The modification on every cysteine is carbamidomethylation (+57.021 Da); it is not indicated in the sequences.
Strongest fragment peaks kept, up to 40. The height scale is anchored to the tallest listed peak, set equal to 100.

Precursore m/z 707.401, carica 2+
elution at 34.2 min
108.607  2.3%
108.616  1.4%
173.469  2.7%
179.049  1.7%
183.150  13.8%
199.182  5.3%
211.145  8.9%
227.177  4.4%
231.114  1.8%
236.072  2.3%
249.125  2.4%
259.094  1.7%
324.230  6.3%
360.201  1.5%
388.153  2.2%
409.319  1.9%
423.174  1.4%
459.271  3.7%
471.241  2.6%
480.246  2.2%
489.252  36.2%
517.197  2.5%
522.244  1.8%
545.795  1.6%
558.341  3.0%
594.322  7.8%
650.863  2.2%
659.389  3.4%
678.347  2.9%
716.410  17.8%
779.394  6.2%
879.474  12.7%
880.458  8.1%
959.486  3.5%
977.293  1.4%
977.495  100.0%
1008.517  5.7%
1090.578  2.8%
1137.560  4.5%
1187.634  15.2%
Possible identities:
1. LLPIPTTSTQQSK	confident, 99%
PTMs: none | Elemental formula: C62H108N16O21 | Calculated mass: 1412.7875 Da | Intensity explained: 71% | Cleavages seen: 6 of 12 | Taxon: Schizosaccharomyces japonicus | Observed mass: 1412.787 Da | Residues whose order the peaks leave open: P5-T6, S8-K13
Peak identities:
108.607  2.3% n/a
108.616  1.4% n/a
173.469  2.7% n/a
179.049  1.7% n/a
183.150  13.8% int LP-28
199.182  5.3% a_2
211.145  8.9% int LP
227.177  4.4% b_2
231.114  1.8% n/a
236.072  2.3% n/a
249.125  2.4% n/a
259.094  1.7% n/a
324.230  6.3% b_3
360.201  1.5% n/a
388.153  2.2% n/a
409.319  1.9% n/a
423.174  1.4% n/a
459.271  3.7% n/a
471.241  2.6% n/a
480.246  2.2% y_9-18^2
489.252  36.2% y_9^2
517.197  2.5% n/a
522.244  1.8% n/a
545.795  1.6% y_10^2
558.341  3.0% n/a
594.322  7.8% y_11^2
650.863  2.2% y_12^2
659.389  3.4% n/a
678.347  2.9% y_6
716.410  17.8% n/a
779.394  6.2% y_7
879.474  12.7% n/a
880.458  8.1% n/a
959.486  3.5% y_9-18
977.293  1.4% n/a
977.495  100.0% y_9
1008.517  5.7% n/a
1090.578  2.8% y_10
1137.560  4.5% n/a
1187.634  15.2% y_11
Likely also present: EFEEYGTVVNAR (2+), giving y_3 360.201, y_4 459.271, y_5 558.341, y_6 659.389, y_7 716.410, y_8 879.474, y_9 1008.517, y_10 1137.560

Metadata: Derived from Schizosaccharomyces japonicus. Sample conditions: material: vegetative cells; genotype: Pab2-TurboID fusion; treatment: bait: Pab2-TurboID proximity labeling; extract: streptavidin enrichment of biotinylated proteins. Digest: trypsin. How were the spectra acquired? On Orbitrap Fusion, using HCD.